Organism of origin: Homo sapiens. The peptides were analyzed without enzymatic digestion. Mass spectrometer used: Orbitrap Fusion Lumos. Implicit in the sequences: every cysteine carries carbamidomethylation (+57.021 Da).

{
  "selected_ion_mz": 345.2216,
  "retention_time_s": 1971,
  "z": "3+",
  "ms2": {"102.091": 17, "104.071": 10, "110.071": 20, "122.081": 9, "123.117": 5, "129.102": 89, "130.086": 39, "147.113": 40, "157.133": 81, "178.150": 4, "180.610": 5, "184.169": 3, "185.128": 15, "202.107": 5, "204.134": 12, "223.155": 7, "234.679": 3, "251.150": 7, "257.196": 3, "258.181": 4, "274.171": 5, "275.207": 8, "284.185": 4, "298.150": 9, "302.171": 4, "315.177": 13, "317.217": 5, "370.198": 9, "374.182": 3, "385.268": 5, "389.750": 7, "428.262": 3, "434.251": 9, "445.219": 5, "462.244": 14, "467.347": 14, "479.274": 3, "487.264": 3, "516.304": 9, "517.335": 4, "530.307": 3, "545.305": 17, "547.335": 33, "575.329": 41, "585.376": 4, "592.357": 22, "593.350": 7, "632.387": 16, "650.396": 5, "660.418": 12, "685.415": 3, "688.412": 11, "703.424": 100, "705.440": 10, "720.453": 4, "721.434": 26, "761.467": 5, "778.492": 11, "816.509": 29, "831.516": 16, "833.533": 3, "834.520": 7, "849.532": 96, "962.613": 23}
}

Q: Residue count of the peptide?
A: The peptide is 9 residues long.

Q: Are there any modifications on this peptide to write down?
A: No reportable modification.

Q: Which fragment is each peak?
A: 147.113 = y1, 275.207 = y2, 778.492 = y6, 389.750 = y6²⁺, 849.532 = y7, 962.613 = y8, 185.128 = b2, 129.102 = y1-H2O, 130.086 = y1-NH3, 257.196 = y2-H2O, 258.181 = y2-NH3, 761.467 = y6-NH3, 831.516 = y7-H2O, 315.177 = b6-NH3²⁺, 157.133 = a2, 428.262 = int. LASR, 462.244 = int. ASRF

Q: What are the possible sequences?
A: ALASRFLKK
Match probability: 99%